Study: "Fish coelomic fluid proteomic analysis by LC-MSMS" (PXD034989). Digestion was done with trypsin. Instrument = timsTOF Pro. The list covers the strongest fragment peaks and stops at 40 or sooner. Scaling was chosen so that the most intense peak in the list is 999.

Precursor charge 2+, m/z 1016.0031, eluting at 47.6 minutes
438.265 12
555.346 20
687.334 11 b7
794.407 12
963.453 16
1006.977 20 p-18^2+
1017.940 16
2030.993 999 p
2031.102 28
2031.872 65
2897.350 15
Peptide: VNEGSTVNLPC[Carbamidomethyl]ERPPFSK (60%)
Precursor neutral mass: 2029.992 Da